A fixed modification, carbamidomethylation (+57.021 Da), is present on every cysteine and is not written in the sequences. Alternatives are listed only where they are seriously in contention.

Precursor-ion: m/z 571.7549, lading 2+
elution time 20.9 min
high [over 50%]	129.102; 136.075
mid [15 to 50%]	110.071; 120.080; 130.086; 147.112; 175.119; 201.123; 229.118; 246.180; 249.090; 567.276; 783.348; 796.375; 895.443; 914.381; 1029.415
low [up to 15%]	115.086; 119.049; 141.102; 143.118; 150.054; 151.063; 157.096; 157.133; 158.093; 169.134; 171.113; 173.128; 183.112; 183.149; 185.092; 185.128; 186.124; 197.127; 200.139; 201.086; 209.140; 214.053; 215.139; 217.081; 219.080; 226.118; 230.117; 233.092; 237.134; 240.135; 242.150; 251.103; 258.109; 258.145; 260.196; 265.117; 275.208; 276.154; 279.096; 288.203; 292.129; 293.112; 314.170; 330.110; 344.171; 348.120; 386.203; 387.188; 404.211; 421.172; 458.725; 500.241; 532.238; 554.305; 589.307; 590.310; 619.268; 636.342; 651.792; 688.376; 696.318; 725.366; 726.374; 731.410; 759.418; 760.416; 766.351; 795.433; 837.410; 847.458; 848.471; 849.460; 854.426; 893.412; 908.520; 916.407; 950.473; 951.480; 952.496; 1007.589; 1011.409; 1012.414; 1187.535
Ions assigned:
mz,ion
147.11,y1 +K
276.15,y2 +E
404.21,y3 +Q
567.28,y4 +Y
696.32,y5 +E
783.35,y6 +S
914.38,y7 +M
1029.42,y8 +D
229.12,b2 +ID
129.10,y1-H2O
130.09,y1-NH3
258.15,y2-H2O
386.20,y3-H2O
387.19,y3-NH3
1011.41,y8-H2O
201.12,a2
330.11,int(MSE-H2O)
348.12,int(MSE)
421.17,int(EYQ)
136.08,immonium Y
1012.41,y8-H2O 13C
ID: IDMSEYQEK
Reliability: 99%
PTMs: none
Backbone bonds with an ion: 8 of 8
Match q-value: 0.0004
Neutral mass: 1141.495 Da
Another precursor seems to contribute: RPSFTVAPQGGHEGIR (3+), giving y1 175.12, y2 288.20, b5 589.31, b6 688.38, y7 725.37, y9 950.47

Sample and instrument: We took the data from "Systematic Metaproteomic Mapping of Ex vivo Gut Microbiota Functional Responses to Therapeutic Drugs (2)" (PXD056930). Recorded for this sample: organism: human gut metagenome; material: feces (ex vivo cultured gut microbiota). Proteins were proteolysed with trypsin. Acquisition details: instrument Orbitrap Exploris 480, fragmentation HCD.